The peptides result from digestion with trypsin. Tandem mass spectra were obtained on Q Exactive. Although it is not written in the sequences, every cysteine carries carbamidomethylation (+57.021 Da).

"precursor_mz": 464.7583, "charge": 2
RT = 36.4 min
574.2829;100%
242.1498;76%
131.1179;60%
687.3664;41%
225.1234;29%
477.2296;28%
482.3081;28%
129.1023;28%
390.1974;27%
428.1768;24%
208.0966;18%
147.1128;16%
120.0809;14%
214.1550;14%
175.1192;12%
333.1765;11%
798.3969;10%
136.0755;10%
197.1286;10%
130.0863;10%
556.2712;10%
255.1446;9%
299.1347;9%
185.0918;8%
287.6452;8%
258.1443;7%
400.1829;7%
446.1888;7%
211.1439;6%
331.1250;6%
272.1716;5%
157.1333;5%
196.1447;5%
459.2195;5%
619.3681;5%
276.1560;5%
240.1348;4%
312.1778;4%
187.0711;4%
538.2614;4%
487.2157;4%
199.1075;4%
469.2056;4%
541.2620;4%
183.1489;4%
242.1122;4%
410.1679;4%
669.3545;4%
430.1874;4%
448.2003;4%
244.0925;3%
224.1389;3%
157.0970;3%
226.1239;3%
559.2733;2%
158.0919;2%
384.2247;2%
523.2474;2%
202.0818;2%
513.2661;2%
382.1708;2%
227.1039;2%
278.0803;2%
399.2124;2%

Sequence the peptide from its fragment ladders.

Given a precursor m/z of 464.7583 and a charge of 2+, the neutral mass equals 927.502 Da.

The y series goes from the C-terminus, and its starting value is water plus a proton (19.018):
y1 147.1128: +128.0950 = K
y2 276.1560: +129.0432 = E
y3 333.1765: +57.0205 = G
y4 390.1974: +57.0209 = G
y5 477.2296: +87.0322 = S
y6 574.2829: +97.0533 = P
y7 687.3664: +113.0835 = L/I
Gap from the last y ion to MH+: 241.14 = a gap that may be L/I + Q (this step gives no order)

So far the sequence reads [241.14]LPSGGEK, with masses in place of the unread parts. I and L are not distinguished.

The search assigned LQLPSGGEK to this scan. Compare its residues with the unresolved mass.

The gap of 241.14 is LQ, calculated 241.143.
The whole peptide comes to 927.503 Da, against 927.502 measured.

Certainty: 0.99
Assigned peaks: y1 = 147.1128, y2 = 276.1560, y3 = 333.1765, y4 = 390.1974, y5 = 477.2296, y6 = 574.2829, y6²⁺ = 287.6452, y7 = 687.3664, b2 = 242.1498, y1-H2O = 129.1023, y1-NH3 = 130.0863, y2-H2O = 258.1443, y5-H2O = 459.2195, y6-H2O = 556.2712, y7-H2O = 669.3545, y8-NH3 = 798.3969, y8-H2O²⁺ = 399.2124, b2-H2O = 224.1389, b2-NH3 = 225.1234, a2 = 214.1550, internal PS-CO = 157.0970, internal LP-CO = 183.1489, internal PS = 185.0918, internal GE = 187.0711, internal SGG = 202.0818, internal LP = 211.1439, internal PSG = 242.1122, internal GGE = 244.0925, internal PSGG = 299.1347, internal SGGE = 331.1250, internal PSGGE = 428.1768